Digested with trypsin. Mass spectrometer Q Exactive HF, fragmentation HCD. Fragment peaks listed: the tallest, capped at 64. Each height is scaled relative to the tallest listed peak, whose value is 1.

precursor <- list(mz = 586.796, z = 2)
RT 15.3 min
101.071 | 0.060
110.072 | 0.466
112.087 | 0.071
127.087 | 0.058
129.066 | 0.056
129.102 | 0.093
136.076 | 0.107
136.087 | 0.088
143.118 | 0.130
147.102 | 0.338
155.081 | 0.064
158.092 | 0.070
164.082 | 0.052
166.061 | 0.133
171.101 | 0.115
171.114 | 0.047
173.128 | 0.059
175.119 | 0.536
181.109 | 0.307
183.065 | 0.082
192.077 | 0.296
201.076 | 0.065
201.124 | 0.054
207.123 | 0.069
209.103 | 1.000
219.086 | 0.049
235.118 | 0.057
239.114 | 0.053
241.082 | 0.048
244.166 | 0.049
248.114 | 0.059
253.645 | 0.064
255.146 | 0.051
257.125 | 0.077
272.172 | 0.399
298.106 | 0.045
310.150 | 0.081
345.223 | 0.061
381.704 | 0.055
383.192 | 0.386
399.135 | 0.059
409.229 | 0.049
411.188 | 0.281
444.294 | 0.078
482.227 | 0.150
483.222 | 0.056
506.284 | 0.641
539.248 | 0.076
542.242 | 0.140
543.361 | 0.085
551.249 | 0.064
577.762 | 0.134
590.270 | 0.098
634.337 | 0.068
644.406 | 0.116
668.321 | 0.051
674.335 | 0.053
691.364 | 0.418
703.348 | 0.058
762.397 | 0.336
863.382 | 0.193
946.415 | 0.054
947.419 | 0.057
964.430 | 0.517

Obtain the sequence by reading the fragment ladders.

The precursor's neutral mass is 1171.577 Da, given m/z 586.796 and charge 2+.

The y series is read from the C-terminus and starts from water plus a proton (19.018):
y1 175.119: +156.101 = R
y2 272.172: +97.053 = P
y3 409.229: +137.057 = H
y4 506.284: +97.055 = P
y5 634.337: +128.053 = Q
y6 691.364: +57.027 = G
y7 762.397: +71.033 = A
Final y -> MH+: 410.19 = a gap of unknown composition

The b series goes from the N-terminus, and its starting value is a proton (1.007):
b? 241.082: +240.075 = a gap of unknown composition
b? 298.106: +57.024 = G
b? 411.188: +113.082 = L/I
b? 482.227: +71.039 = A
b? 539.248: +57.021 = G

Putting the steps together: {240.075}GLAGQPHPR. This is not a full sequence. Read L as L or I.

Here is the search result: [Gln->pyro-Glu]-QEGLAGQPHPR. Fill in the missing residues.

Gap 240.075 -> [Gln->pyro-Glu]-QE (240.075)
Its calculated mass is 1171.573 Da, and the precursor gives 1171.577.

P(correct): 99%
Ion assignments:
- 101.071: immonium Q
- 110.072: immonium H
- 112.087: immonium R-NH3
- 158.092: y1-NH3
- 175.119: y1
- 241.082: b2
- 255.146: y2-NH3
- 257.125: internal-AGQ
- 272.172: y2
- 298.106: b3
- 381.704: y7^2
- 383.192: a4
- 409.229: y3
- 411.188: b4
- 482.227: b5
- 506.284: y4
- 539.248: b6
- 634.337: y5
- 674.335: y6-NH3
- 691.364: y6
- 762.397: y7